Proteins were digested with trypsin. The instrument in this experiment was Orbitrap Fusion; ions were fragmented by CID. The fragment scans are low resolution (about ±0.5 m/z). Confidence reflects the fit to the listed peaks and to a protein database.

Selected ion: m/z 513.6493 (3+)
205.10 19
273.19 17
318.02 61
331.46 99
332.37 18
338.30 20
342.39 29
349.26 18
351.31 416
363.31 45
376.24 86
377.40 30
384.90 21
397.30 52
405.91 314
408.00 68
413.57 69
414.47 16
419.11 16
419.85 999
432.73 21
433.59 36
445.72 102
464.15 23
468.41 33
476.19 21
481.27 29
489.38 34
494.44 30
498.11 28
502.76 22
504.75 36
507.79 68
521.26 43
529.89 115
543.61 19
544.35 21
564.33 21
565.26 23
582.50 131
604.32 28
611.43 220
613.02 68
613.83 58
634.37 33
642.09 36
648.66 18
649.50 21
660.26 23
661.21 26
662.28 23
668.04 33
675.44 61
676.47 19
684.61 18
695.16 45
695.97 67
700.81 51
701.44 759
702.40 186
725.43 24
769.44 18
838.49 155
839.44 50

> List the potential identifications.
GFIYK[+229.1629]PDLK[+229.1629] (firm)

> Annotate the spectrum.
318.02  b_3
351.31  y_4^2
376.24  y_1
377.40  y_1 13C
419.85  b_5^2
445.72  y_7^3
468.41  b_6^2
481.27  b_4
489.38  y_2
529.89  y_5^2
582.50  b_8^2
604.32  y_3
611.43  y_6^2
668.04  y_7^2
701.44  y_4
702.40  y_4 13C
838.49  b_5
839.44  b_5 13C

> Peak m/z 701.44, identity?
That peak, m/z 701.44, is y_4: the last 4 residues (PDLK), charge 1+.